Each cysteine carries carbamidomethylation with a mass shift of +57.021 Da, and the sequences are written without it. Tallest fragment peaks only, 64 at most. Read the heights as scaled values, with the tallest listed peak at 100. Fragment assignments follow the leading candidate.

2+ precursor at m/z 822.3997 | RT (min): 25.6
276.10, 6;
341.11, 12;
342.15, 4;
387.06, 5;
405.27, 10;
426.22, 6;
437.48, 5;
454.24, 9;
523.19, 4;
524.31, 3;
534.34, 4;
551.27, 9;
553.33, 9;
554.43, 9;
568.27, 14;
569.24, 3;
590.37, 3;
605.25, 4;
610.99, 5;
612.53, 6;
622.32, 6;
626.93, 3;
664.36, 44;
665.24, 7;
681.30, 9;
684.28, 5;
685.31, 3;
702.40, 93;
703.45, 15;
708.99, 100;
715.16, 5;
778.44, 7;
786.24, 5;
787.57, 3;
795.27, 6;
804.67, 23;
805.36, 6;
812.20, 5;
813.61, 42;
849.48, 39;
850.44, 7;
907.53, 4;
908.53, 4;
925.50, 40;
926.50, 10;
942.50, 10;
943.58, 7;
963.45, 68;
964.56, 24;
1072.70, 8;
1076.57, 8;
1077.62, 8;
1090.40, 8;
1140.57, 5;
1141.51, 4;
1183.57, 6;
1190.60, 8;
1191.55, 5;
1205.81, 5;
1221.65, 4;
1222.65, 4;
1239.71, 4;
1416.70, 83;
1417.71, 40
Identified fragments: 276.10: y2 | 405.27: y3 | 426.22: a4 | 454.24: b4 | 534.34: y4 | 551.27: b5-NH3 | 568.27: b5 | 569.24: b5 13C | 605.25: y5 | 664.36: b6-NH3 | 665.24: b6-NH3 13C | 681.30: b6 | 684.28: y6-H2O | 702.40: y6 | 703.45: y6 13C | 708.99: y12++ | 778.44: b7-NH3 | 813.61: parent-H2O++ | 849.48: y7 | 850.44: y7 13C | 925.50: b8-NH3 | 926.50: b8-NH3 13C | 942.50: b8 | 943.58: b8 13C | 963.45: y8 | 964.56: y8 13C | 1076.57: y9 | 1190.60: y10 | 1191.55: y10 13C | 1221.65: b11-H2O | 1222.65: b11-NH3 | 1239.71: b11 | 1416.70: y12 | 1417.71: y12 13C
Assignment: QVPENINFPAEEEK
Chance of being right: 99%
Theoretical neutral mass: 1642.7839 Da
Matched intensity: 80%
Backbone bonds with an ion: 10 of 13
Protein match: Isoleucine--tRNA ligase, cytoplasmic (IARS1, P41252)
Location: 4-17
Residues the ladder does not order: Q1-V2, P3-E4, E13-K14

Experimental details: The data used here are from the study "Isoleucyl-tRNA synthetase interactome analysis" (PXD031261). Sample species: Homo sapiens. The sample: strain: HEK293T; material: cells; extract: anti-Flag affinity purification eluate, in-gel tryptic digest. Proteins were subjected to digestion with trypsin. Spectra were acquired by CID fragmentation; the instrument was Orbitrap Fusion Lumos. Fragment tolerance: 0.5 m/z.